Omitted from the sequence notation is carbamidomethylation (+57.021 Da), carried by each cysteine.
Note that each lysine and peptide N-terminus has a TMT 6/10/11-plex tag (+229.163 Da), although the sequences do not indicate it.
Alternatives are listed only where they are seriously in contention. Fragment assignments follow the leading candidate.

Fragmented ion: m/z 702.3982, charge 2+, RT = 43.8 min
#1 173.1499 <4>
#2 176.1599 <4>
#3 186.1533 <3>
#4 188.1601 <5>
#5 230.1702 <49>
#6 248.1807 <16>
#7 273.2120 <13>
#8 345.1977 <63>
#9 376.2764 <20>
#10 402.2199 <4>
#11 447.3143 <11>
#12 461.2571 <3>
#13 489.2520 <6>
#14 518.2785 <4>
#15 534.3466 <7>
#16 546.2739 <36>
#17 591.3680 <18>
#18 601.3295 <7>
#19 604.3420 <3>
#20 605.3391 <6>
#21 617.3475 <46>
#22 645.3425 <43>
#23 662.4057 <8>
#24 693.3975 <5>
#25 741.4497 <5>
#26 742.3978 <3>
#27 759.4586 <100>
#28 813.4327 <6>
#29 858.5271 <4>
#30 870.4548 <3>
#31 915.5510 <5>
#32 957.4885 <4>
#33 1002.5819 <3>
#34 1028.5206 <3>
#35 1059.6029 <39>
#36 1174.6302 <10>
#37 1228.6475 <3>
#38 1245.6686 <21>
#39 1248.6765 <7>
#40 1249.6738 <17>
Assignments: 376.28 (y1), 447.31 (y2), 534.35 (y3), 591.37 (y4), 662.41 (y5), 759.46 (y6), 858.53 (y7), 915.55 (y8), 1002.58 (y9), 1059.60 (y10), 345.20 (b1), 402.22 (b2), 489.25 (b3), 546.27 (b4), 645.34 (b5), 742.40 (b6), 813.43 (b7), 870.45 (b8), 957.49 (b9), 1028.52 (b10), 741.45 (y6-H2O), 461.26 (a3), 518.28 (a4), 617.35 (a5), 693.40 (precursor-H2O^2+), 230.17 (cleaved tag)
Call: N[Deamidated]GSGVPAGSAK, probability 0.99
Chemical formula: C54[13C]8H104N14[15N]2O20; Calculated monoisotopic mass: 1402.7822 Da; Mass error: -0.2 ppm; Matched intensity: 81%; Backbone bonds with an ion: 10 of 10; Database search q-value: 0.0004; Precursor neutral mass: 1402.782 Da

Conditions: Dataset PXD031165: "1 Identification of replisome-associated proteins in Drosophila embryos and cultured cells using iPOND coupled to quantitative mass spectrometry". Organism(s): Drosophila melanogaster. iPOND (isolation of proteins on nascent DNA) coupled to TMT quantitative proteomics was used to identify replication fork-associated proteins in post-MZT Drosophila embryos and cultured S2 cells. EdU pulse-labelled samples were compared with thymidine chase controls across biological replicates multiplexed in one TMT experiment per system. Experimental condition: extract: iPOND streptavidin pull-down of EdU-labelled nascent chromatin; multiplexed conditions: EdU pulse and thymidine chase replicates. Protein cleavage by trypsin. Method used for fragmentation: HCD.